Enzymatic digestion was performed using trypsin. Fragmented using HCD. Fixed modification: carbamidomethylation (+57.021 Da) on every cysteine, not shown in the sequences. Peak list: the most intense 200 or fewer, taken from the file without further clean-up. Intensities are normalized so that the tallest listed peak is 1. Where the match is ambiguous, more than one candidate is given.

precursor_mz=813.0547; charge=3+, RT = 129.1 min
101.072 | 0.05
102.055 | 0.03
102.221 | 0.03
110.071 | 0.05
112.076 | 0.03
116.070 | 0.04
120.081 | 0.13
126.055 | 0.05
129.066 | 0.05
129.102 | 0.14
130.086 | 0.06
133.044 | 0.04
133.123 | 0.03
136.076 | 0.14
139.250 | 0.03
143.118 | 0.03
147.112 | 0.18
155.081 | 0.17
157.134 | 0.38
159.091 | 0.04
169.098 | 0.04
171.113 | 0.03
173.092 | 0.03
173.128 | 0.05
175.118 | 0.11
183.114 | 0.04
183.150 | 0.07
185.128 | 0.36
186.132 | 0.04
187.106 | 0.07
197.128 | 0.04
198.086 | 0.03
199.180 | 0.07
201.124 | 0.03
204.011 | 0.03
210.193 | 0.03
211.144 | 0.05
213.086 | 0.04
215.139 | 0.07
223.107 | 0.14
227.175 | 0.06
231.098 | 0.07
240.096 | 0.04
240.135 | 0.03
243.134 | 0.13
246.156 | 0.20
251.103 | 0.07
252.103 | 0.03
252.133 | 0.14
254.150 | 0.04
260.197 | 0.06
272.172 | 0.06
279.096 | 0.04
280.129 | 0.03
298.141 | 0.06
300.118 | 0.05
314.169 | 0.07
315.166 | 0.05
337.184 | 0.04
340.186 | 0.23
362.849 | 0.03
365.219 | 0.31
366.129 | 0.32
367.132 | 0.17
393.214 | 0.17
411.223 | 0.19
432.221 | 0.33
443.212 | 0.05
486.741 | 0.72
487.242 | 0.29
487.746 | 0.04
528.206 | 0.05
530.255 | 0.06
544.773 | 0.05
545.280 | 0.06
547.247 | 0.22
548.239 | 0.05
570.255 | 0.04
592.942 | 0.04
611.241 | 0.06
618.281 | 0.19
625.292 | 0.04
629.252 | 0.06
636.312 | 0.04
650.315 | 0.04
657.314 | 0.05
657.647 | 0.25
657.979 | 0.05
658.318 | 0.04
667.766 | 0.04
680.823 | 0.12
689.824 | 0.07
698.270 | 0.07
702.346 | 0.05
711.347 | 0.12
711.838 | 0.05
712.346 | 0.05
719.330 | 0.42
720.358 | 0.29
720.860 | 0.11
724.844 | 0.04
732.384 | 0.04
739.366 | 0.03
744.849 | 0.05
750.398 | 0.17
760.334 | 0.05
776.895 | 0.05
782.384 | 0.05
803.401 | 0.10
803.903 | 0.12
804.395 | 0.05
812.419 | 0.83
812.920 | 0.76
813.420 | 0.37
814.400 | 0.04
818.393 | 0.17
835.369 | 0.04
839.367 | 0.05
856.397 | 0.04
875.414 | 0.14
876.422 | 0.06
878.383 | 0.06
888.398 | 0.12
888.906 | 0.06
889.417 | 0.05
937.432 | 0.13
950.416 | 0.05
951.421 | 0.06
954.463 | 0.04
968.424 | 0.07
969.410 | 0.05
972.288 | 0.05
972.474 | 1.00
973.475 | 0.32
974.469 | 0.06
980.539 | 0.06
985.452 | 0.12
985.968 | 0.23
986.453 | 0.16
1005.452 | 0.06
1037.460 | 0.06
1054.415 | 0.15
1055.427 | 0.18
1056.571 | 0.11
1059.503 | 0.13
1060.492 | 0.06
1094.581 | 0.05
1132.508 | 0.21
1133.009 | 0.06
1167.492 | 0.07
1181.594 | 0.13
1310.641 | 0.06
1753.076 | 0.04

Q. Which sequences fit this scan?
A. EPALPLEPDSGGNTSPGVTAN(+0.98)GEAR (very high)

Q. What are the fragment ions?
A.
102.055	a1
175.118	y1
246.156	y2
254.150	internal-PGV
280.129	b3-H2O
298.141	b3
300.118	internal-PDS
340.186	internal-PLE
393.214	b4-H2O
411.223	b4
432.221	y4
486.741	y10^2
487.242	y10^2 13C
487.746	y10^2 13C2
528.206	internal-PDSGGN
530.255	y11^2
547.247	y5
618.281	y6
657.314	y14-H2O^2
719.330	y7
732.384	b7-H2O
750.398	b7
818.393	y8
835.369	y18-H2O^2
875.414	y9
876.422	y9 13C
954.463	y10-H2O
972.474	y10
973.475	y10 13C
1005.452	y21-NH3^2
1059.503	y11

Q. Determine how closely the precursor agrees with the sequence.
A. The deviation from the calculated m/z of 813.0541 is +0.7 ppm.

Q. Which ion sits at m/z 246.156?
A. The ion y2 accounts for m/z 246.156: the last 2 residues (AR), charge 1+.

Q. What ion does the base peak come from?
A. It is y10 at m/z 972.474: the last 10 residues (PGVTANGEAR), charge 1+.